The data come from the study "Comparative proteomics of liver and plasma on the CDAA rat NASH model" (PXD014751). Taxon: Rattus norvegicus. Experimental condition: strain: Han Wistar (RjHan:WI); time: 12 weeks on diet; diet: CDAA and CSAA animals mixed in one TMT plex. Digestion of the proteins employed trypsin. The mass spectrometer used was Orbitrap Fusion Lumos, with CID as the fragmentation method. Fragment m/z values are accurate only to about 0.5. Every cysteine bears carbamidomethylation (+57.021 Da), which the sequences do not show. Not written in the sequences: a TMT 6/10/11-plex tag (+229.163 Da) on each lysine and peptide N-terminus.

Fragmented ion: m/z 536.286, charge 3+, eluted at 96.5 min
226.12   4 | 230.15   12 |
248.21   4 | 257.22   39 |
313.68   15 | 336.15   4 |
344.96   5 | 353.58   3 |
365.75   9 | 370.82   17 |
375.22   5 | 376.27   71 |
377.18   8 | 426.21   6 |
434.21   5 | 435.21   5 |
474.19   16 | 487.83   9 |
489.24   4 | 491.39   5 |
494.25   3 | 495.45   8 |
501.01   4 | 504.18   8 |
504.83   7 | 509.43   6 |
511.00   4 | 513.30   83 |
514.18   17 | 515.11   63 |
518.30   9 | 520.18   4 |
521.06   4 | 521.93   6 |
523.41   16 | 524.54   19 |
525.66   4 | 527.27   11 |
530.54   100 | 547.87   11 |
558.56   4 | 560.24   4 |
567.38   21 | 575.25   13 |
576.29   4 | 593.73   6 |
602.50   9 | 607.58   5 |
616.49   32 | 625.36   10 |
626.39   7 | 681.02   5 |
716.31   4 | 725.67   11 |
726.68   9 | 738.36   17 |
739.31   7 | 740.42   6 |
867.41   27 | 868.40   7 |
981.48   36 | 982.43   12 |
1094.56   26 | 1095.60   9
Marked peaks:
  257.22 y2++
  313.68 y3++
  370.82 y4++
  376.27 y1+
  377.18 y1+ iso1
  434.21 b5++
  435.21 y5++
  474.19 b2+
  491.39 b6++
  513.30 y2+
  514.18 y2+ iso1
  530.54 parent-H2O+++
  547.87 b7++
  567.38 y7++
  575.25 b3+
  576.29 b3+ iso1
  616.49 b8++
  738.36 b4+
  739.31 b4+ iso1
  867.41 b5+
  868.40 b5+ iso1
  981.48 b6+
  982.43 b6+ iso1
  1094.56 b7+
  1095.60 b7+ iso1
Candidate: EDTYENLHK
Match confidence: very strong, 99%
Modified residues: only the fixed ones
Chemical formula: C65[13C]8H113N15[15N]2O23
Calculated monoisotopic mass: 1605.8404 Da
Bonds covered: 7 of 8
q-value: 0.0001
Protein's organism: Rattus norvegicus
Order not fixed by the main ion series: E1-D2